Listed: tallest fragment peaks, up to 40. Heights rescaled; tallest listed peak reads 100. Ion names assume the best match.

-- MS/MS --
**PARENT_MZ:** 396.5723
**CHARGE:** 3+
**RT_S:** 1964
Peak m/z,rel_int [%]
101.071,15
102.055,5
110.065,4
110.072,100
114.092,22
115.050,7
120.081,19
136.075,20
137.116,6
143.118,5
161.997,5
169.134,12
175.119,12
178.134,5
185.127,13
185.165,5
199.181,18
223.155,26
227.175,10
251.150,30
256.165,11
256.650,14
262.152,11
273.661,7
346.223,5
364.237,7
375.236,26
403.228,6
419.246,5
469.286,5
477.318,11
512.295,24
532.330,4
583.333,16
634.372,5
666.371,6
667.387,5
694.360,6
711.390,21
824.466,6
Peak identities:
110.072 → Imm-H
251.150 → b2
375.236 → y3
223.155 → a2
512.295 → y4
711.390 → y6
199.181 → int(LL-CO)
583.333 → y5
101.071 → Imm-Q
256.650 → y4^2
175.119 → y1
262.152 → y2
477.318 → b4
227.175 → int(LL)
364.237 → b3
694.360 → y6-NH3
824.466 → y7
469.286 → y8^2
346.223 → b3-H2O
Suggested sequence: HLLLQAHLSR
Certainty: almost certain, 99%
Mods: none
Elemental formula: C53H90N18O13
Theoretical neutral mass: 1186.6935 Da
Precursor error: +1.3 ppm
Intensity explained: 67%
Taxon: Homo sapiens
Precursor neutral mass: 1186.695 Da
Order not fixed by the main ion series: H1-L2

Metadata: The material is from Homo sapiens. Sample details: extract: diGly (K-epsilon-GG) ubiquitin remnant enrichment; method: triplex SILAC (light/medium/heavy), basic reversed-phase fractionation, Q Exactive; silac mix: light DMSO, medium lenalidomide 1 uM, heavy lenalidomide 10 uM; fraction: 3. Fragmentation by HCD.